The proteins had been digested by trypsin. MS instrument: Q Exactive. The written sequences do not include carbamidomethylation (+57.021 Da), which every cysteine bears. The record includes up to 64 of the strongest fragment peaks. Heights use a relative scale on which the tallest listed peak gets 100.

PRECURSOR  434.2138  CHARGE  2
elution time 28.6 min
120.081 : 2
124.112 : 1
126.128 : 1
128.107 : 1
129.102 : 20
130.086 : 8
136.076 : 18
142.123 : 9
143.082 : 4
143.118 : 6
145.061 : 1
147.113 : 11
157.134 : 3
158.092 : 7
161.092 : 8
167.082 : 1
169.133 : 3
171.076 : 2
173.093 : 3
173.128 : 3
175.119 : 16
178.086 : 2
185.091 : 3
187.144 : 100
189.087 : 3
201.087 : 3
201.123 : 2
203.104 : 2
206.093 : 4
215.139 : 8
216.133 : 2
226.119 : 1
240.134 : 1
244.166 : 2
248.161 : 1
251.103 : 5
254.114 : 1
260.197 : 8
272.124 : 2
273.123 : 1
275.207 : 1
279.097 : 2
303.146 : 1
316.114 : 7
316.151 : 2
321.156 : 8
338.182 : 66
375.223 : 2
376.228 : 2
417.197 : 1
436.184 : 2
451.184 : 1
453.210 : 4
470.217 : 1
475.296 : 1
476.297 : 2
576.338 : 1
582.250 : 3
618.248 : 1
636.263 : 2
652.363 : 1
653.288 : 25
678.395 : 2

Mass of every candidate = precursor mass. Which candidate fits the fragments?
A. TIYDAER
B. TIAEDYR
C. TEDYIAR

Option B: TIAEDYR. Matched fragment ions of the b and y series: 3 for A, 6 for B and 1 for C.

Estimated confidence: 0.99
Fragment matches: 187.14 a2, 338.18 y2, 653.29 y5, 136.08 imm. Y, 175.12 y1, 215.14 b2, 321.16 y2-17, 158.09 y1-17, 316.11 internal AED, 251.10 internal DY-28, 453.21 y3, 201.09 internal AE, 582.25 y4, 173.09 internal AE-28, 436.18 y3-17, 279.10 internal DY, 636.26 y5-17